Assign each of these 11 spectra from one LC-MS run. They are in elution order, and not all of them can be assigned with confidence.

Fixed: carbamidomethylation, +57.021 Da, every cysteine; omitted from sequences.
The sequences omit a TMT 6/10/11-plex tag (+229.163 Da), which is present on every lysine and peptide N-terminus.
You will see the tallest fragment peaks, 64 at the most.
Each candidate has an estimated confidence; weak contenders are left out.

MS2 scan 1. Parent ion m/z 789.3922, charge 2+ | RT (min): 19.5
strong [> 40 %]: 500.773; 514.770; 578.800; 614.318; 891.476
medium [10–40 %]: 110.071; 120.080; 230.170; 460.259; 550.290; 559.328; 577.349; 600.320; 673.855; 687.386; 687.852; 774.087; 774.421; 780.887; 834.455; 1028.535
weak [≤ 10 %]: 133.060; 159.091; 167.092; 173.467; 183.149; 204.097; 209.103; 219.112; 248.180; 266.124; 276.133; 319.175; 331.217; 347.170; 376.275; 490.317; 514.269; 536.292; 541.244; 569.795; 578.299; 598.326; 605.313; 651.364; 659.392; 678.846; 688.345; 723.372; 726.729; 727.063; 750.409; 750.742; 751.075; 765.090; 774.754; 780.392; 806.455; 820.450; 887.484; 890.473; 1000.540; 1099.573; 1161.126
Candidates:
#1 TEVQFGHAGAFAN (prob. 0.90)
Elemental formula: C68[13C]4H105N18[15N]O21 | Error: -8.8 ppm | Explained intensity: 69% | Bond coverage: 12 of 12 | Precursor neutral mass: 1576.770 Da | Residues whose order the peaks leave open: none
Annotation:
mz,ion
578.800,b9²⁺
891.476,b6
614.318,b10²⁺
514.770,b7²⁺
550.290,b8²⁺
687.386,b4
110.071,imm. H
834.455,b5
687.852,b11²⁺
120.080,imm. F
1028.535,b7
230.170,cleaved tag
559.328,b3
460.259,b2
780.887,prec-NH3²⁺
1000.540,a7
723.372,b12²⁺
806.455,a5
569.795,b9-H2O²⁺
347.170,internal AGAF
204.097,y2
605.313,b10-H2O²⁺
219.112,internal AF
1099.573,b8
276.133,internal QF
331.217,b1
780.392,prec-H2O²⁺
659.392,a4
266.124,internal GHA
133.060,y1
209.103,internal HA
678.846,b11-H2O²⁺

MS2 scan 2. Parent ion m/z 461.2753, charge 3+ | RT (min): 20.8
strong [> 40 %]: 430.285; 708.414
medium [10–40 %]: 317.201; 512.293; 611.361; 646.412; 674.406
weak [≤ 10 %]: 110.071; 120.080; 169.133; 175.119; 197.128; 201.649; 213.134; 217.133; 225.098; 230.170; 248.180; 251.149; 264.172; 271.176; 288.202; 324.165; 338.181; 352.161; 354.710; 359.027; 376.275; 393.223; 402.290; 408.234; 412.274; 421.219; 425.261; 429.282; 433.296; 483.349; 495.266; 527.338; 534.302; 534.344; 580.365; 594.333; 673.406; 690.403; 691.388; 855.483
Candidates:
#1 SIPFPVSHIR (prob. 0.99)
Elemental formula: C62[13C]4H105N16[15N]O15 | Error: -2.9 ppm | Explained intensity: 93% | Bond coverage: 9 of 9 | Precursor neutral mass: 1380.804 Da | Residues whose order the peaks leave open: none
Annotation:
mz,ion
430.285,b2
708.414,y6
512.293,y4
674.406,b4
611.361,y5
646.412,a4
317.201,b1
402.290,a2
169.133,internal PV-CO
175.119,y1
354.710,y6²⁺
691.388,y6-NH3
120.080,imm. F
225.098,internal SH
425.261,y3
527.338,b3
495.266,y4-NH3
110.071,imm. H
412.274,b2-H2O
855.483,y7
421.219,internal PVSH
230.170,cleaved tag
288.202,y2
690.403,y6-H2O
338.181,internal SHI
408.234,y3-NH3
534.302,internal PVSHI
197.128,internal PV
594.333,y5-NH3
324.165,internal VSH
271.176,y2-NH3
251.149,internal HI
213.134,y3²⁺

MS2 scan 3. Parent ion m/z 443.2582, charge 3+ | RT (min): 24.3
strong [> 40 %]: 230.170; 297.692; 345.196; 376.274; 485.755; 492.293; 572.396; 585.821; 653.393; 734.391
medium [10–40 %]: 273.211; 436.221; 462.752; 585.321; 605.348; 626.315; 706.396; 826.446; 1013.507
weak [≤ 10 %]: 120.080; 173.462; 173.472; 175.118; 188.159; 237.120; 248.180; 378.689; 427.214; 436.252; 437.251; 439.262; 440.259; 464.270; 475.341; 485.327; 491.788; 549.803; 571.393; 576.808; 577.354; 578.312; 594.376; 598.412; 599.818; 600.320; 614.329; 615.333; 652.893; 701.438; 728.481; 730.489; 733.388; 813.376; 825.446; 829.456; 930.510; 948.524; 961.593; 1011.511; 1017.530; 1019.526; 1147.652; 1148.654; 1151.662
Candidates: no confident match
Precursor neutral mass: 1326.753 Da

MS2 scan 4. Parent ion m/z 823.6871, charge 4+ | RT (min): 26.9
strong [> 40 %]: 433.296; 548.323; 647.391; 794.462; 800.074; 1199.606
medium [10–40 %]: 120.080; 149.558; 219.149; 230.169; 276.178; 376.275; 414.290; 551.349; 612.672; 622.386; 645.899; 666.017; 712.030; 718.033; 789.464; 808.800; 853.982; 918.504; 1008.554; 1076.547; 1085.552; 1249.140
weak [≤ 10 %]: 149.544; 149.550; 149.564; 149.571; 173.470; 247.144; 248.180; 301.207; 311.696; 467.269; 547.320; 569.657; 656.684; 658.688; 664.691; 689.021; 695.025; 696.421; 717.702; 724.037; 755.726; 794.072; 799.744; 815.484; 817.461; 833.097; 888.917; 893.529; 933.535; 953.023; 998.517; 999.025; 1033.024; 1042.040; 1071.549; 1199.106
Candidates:
#1 AIHAPVDKTWEECSSIDVFVN[Deamidated]GK at M+1 (prob. 0.90)
Elemental formula: C139[13C]12H235N32[15N]3O44S | Explained intensity: 81% | Bond coverage: 20 of 22 | Precursor neutral mass: 3290.719 Da (M+1 peak) | Residues whose order the peaks leave open: P5-D7
Annotation:
mz,ion
548.323,y3
800.074,b17³⁺
433.296,y2
647.391,y4
794.462,y5
1199.606,b17²⁺
622.386,b4
853.982,b11²⁺
918.504,b12²⁺
120.080,imm. F
230.169,cleaved tag
551.349,b3
376.275,y1
1076.547,b15-H2O²⁺
1008.554,y7
219.149,internal VF-CO
612.672,b12³⁺
1085.552,b15²⁺
789.464,b10²⁺
276.178,b3²⁺
666.017,b13³⁺
645.899,b8²⁺
1249.140,b18²⁺
414.290,b2
893.529,y6
696.421,b9²⁺
569.657,b11³⁺
999.025,b13²⁺ M+1
695.025,b14³⁺
311.696,b4²⁺
933.535,b7
1042.040,b14²⁺
247.144,internal VF
467.269,b7²⁺
724.037,b15³⁺
998.517,b13²⁺
1033.024,b14-H2O²⁺
301.207,b1
833.097,b18³⁺

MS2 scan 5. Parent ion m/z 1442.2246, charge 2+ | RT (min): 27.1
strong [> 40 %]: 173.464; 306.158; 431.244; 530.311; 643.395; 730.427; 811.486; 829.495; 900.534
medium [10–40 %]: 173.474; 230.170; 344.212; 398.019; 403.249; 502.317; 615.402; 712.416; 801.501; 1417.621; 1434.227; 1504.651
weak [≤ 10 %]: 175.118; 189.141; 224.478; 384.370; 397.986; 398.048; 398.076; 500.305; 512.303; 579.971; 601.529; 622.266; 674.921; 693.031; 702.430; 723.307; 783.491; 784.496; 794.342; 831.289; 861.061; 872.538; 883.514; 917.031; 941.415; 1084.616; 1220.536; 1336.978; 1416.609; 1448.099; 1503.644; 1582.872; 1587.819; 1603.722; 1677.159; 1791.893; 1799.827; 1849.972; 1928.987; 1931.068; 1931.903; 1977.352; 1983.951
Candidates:
#1 NSVISVAPSPVVSPTGGYFATGSGDMR at M+1 (prob. 0.99)
Elemental formula: C123[13C]4H201N32[15N]O41S | Explained intensity: 72% | Bond coverage: 16 of 26 | Precursor neutral mass: 2882.435 Da (M+1 peak) | Residues whose order the peaks leave open: P8-S9, P10-V12, P14-Y18, G22-D25
Annotation:
mz,ion
900.534,b7
730.427,b5
530.311,b3
643.395,b4
306.158,y2
829.495,b6
811.486,b6-H2O
431.244,b2
712.416,b5-H2O
502.317,a3
344.212,b1
1504.651,y15 M+1
230.170,cleaved tag
1417.621,y14 M+1
801.501,a6
615.402,a4
403.249,a2
175.118,y1
1416.609,y14
872.538,a7
512.303,b3-H2O
723.307,y7
941.415,y9
794.342,y8
1503.644,y15
702.430,a5
622.266,y6
883.514,b7-NH3
1084.616,b9

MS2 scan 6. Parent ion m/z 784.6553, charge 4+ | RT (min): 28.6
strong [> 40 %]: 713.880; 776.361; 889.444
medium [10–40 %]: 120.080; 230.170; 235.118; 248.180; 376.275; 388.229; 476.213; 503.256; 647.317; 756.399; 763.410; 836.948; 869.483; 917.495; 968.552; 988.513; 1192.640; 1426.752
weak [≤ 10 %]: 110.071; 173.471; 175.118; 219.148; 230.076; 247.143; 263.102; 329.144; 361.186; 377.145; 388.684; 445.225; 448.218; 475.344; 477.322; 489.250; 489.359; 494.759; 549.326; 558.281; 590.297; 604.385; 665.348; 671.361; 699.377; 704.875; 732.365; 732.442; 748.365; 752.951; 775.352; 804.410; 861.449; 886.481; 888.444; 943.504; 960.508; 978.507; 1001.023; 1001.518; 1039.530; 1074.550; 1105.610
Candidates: no confident match
Precursor neutral mass: 3134.592 Da

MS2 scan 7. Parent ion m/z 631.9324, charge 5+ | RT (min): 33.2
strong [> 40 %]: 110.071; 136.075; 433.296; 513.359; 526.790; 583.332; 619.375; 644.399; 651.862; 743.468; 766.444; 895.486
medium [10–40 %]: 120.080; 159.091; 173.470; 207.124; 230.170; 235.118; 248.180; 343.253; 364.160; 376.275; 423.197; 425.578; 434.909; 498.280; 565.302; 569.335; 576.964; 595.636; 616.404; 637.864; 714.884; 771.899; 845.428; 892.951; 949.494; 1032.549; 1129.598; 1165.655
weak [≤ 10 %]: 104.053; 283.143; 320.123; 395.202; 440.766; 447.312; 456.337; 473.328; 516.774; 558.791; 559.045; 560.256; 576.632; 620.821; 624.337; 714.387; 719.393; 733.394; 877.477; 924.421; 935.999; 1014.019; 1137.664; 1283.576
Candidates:
#1 ILGMVHDGLHYFDGLQPHEFWGK at M+1 (prob. 0.99)
Elemental formula: C143[13C]8H218N34[15N]2O36S | Explained intensity: 85% | Bond coverage: 22 of 22 | Precursor neutral mass: 3154.626 Da (M+1 peak) | Residues whose order the peaks leave open: none
Annotation:
mz,ion
110.071,imm. H
136.075,imm. Y
766.444,y4
619.375,y3
433.296,y2
644.399,b4
526.790,b8²⁺
651.862,b10²⁺
895.486,y5
583.332,b9²⁺
513.359,b3
743.468,b5
1129.598,y7
376.275,y1
565.302,y7²⁺
235.118,internal PH
120.080,imm. F
892.951,b14²⁺
595.636,b14³⁺
207.124,internal PH-CO
230.170,cleaved tag
1165.655,b9
498.280,b7²⁺
771.899,y11²⁺
845.428,y12²⁺
949.494,b15²⁺
434.909,b10³⁺
364.160,internal PHE
576.964,b13³⁺ M+1
159.091,imm. W
423.197,internal HDGL
714.884,y10²⁺ M+1
1032.549,y6
616.404,a4
343.253,b1
440.766,b6²⁺
733.394,b11²⁺
104.053,imm. M
620.821,y8-NH3²⁺
576.632,b13³⁺
516.774,y6²⁺
456.337,b2
320.123,internal FDG
1137.664,a9
714.387,y10²⁺
877.477,y5-H2O

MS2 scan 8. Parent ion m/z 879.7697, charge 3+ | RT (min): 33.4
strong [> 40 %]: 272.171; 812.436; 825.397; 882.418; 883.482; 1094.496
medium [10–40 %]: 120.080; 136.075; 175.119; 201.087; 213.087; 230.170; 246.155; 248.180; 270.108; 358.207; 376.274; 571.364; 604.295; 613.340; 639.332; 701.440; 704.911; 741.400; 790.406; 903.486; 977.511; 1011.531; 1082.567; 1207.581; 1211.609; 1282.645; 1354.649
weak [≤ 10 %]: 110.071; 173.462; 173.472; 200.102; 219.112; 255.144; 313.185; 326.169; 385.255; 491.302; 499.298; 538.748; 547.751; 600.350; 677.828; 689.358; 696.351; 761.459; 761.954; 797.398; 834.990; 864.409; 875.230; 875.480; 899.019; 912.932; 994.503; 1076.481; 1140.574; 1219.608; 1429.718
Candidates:
#1 FFDGEGPDLFAEAQAAQNNIPR at M+1 (prob. 0.99)
Elemental formula: C115[13C]4H175N30[15N]O37 | Explained intensity: 67% | Bond coverage: 17 of 21 | Precursor neutral mass: 2636.287 Da (M+1 peak) | Residues whose order the peaks leave open: F1-D3, P7-D8, Q14-A15
Annotation:
mz,ion
1094.496,b8
272.171,y2
825.397,b5
812.436,y7
882.418,b6
1207.581,b9
120.080,imm. F
1011.531,y9
1082.567,y10
270.108,internal GPD
639.332,b3
213.087,internal PD
1211.609,y11
741.400,y6
1282.645,y12
613.340,y5
175.119,y1
230.170,cleaved tag
1354.649,b10
201.087,internal AE
696.351,b4
200.102,internal AQ
864.409,b6-H2O
994.503,y9-NH3
499.298,y4
385.255,y3
1076.481,b8-H2O
255.144,y2-NH3
219.112,internal FA
1429.718,y13
797.398,a5
326.169,internal PDL

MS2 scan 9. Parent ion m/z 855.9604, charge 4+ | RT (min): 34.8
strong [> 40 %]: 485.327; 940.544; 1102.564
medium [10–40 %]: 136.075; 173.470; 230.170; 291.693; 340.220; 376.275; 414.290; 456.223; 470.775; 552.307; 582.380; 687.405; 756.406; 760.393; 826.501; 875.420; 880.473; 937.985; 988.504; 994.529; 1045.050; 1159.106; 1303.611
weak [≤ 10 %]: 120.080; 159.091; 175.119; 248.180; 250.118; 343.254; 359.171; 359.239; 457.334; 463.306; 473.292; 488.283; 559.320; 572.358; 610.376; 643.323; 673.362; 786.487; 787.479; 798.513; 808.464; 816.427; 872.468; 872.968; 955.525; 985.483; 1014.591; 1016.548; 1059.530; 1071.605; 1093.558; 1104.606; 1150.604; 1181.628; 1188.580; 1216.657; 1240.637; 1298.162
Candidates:
#1 LAAPPFNYLDTLDKVDEAIDSNAELAR at M+1 (prob. 0.99)
Elemental formula: C147[13C]8H245N35[15N]2O49 | Explained intensity: 68% | Bond coverage: 22 of 26 | Precursor neutral mass: 3419.812 Da (M+1 peak) | Residues whose order the peaks leave open: P5-F6, K14-V15, E17-A18, L25-A26
Annotation:
mz,ion
485.327,b3
1102.564,y18²⁺
940.544,b7
875.420,y8
136.075,imm. Y
760.393,y7
937.985,y15²⁺
826.501,b6
1045.050,y17²⁺
1159.106,y19²⁺
880.473,y14²⁺
230.170,cleaved tag
988.504,y9
994.529,y16²⁺
456.223,internal PPFN
414.290,b2
582.380,b4
1303.611,y12
175.119,y1
1188.580,y11
1093.558,y18-H2O²⁺
1216.657,b18²⁺
343.254,b1
1240.637,y20²⁺
120.080,imm. F
559.320,y5
359.239,y3
673.362,y6
473.292,internal DK
572.358,internal DKV
359.171,internal PFN
488.283,y4
457.334,a3

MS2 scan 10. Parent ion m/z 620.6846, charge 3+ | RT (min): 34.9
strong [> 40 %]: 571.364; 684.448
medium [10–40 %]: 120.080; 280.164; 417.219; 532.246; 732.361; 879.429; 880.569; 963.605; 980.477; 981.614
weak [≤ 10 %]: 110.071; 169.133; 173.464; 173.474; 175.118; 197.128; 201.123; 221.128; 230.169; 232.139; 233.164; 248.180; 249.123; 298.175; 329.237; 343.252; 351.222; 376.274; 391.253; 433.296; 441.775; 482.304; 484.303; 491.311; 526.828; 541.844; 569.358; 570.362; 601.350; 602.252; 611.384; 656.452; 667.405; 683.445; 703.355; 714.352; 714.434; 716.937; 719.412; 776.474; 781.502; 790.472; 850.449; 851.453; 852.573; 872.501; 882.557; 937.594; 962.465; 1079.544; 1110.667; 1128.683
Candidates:
#1 LLDLPVTFLSN[Deamidated]GQGR (prob. 0.99)
Elemental formula: C81[13C]4H139N20[15N]O25 | Error: -1.9 ppm | Explained intensity: 78% | Bond coverage: 11 of 14 | Precursor neutral mass: 1859.032 Da | Residues whose order the peaks leave open: L2-D3, L9-S10, G12-Q13
Annotation:
mz,ion
684.448,b4
571.364,b3
417.219,y4
120.080,imm. F
732.361,y7
980.477,y9
879.429,y8
963.605,b7-H2O
280.164,internal PVT-H2O
880.569,b6
981.614,b7
532.246,y5
221.128,internal TF-CO
1079.544,y10
781.502,b5
230.169,cleaved tag
169.133,internal PV-CO
197.128,internal PV
852.573,a6
656.452,a4
175.118,y1
343.252,b1
298.175,internal PVT
249.123,internal TF
1128.683,b8
962.465,y9-H2O
602.252,y6-NH3
232.139,y2
714.352,y7-H2O
201.123,internal VT
1110.667,b8-H2O

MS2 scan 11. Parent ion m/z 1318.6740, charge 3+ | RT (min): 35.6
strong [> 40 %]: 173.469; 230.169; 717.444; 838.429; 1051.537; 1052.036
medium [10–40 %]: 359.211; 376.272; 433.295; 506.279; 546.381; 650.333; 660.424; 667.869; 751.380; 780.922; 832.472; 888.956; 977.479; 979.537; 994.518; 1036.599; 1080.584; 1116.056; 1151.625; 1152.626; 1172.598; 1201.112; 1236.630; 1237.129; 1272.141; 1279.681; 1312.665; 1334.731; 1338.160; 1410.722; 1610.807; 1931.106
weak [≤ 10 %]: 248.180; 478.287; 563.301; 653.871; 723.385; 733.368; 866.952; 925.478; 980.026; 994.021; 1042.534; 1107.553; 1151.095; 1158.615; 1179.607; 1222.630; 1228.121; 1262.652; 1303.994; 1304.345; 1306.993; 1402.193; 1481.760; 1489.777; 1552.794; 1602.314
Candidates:
#1 EFGSTPEKPEDTPLDELGAAMQATFDGNLGK at M+1 (prob. 0.99)
Elemental formula: C165[13C]12H277N38[15N]3O58S | Explained intensity: 82% | Bond coverage: 27 of 30 | Precursor neutral mass: 3953.000 Da (M+1 peak) | Residues whose order the peaks leave open: P6-E7, P9-E10, P13-L14
Annotation:
mz,ion
838.429,b11²⁺
717.444,y5
1052.036,b15²⁺ M+1
230.169,cleaved tag
1051.537,b15²⁺
751.380,b5
1237.129,b19²⁺ M+1
433.295,y2
667.869,b8²⁺
1116.056,b16²⁺
1080.584,y8
832.472,y6
359.211,b1
1272.141,b20²⁺
979.537,y7
1201.112,b18²⁺
1152.626,y9 M+1
1151.625,y9
1236.630,b19²⁺
1172.598,b17²⁺
994.518,b14²⁺ M+1
780.922,b10²⁺
888.956,b12²⁺
977.479,b7
376.272,y1
546.381,y3
1312.665,prec-NH3³⁺
650.333,b4
1279.681,y10
1410.722,y11
1334.731,b8
506.279,b2
660.424,y4
1481.760,y12
563.301,b3
733.368,b5-H2O
723.385,a5
1262.652,y10-NH3
1042.534,b15-H2O²⁺
1552.794,y13
1107.553,b16-NH3²⁺
925.478,internal PEKPED
1228.121,b19-NH3²⁺
994.021,b14²⁺
478.287,a2

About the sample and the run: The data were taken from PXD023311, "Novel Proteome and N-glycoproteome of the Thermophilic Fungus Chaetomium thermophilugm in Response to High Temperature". The sample comes from Thermochaetoides thermophila. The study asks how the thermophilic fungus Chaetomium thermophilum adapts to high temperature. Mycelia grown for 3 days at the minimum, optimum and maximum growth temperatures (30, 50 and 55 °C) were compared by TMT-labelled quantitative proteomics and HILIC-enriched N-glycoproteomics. The proteins were cleaved with trypsin. Fragmentation by HCD; spectra measured on Q Exactive Plus.